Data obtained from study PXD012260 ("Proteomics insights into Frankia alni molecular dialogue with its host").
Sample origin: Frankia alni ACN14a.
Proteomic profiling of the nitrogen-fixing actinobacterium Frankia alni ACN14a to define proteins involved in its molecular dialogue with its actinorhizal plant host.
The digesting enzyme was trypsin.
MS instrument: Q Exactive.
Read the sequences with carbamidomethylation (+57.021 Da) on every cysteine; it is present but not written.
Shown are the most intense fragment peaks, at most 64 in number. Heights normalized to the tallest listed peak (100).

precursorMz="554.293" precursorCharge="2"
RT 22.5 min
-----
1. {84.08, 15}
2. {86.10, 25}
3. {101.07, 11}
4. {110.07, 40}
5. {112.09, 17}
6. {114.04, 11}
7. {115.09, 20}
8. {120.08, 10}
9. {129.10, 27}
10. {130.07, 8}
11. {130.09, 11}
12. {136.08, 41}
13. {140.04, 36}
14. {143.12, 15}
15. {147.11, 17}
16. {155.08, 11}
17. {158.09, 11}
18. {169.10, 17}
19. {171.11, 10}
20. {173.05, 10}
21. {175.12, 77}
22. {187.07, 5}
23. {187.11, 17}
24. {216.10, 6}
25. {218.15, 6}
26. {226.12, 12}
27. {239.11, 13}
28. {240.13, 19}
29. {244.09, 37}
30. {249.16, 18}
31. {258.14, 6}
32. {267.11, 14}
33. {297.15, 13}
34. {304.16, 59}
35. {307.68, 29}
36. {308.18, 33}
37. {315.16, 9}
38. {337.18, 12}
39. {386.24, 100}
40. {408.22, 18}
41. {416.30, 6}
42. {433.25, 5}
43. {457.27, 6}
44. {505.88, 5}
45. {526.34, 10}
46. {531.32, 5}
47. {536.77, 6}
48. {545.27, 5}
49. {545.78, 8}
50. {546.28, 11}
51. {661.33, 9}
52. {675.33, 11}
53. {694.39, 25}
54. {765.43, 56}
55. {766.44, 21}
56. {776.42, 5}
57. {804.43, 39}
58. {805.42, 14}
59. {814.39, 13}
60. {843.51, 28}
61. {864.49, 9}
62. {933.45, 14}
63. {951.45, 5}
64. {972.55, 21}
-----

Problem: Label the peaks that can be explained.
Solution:
y1 +R	175.12
y3 +LK	416.30
y4 +D	531.32
y5 +Y	694.39
y6 +A	765.43
y7 +V	864.49
b2 +GD	173.05
b3 +A	244.09
b9	933.45
y1-NH3	158.09
a3	216.10
parent-NH3(2+)	545.78
immonium K-NH3	84.08
immonium L/I	86.10
immonium R-NH3	112.09
immonium Y	136.08
parent-NH3(2+) M+1	546.28

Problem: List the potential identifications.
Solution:
* GDAVAYDLKR: good, 95%

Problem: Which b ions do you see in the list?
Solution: b2, b3 and b9.

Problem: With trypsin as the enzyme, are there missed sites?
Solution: Number missed: 1, directly after K9.

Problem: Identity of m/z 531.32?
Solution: m/z 531.32 = y4; the last 4 residues (DLKR), charge 1+.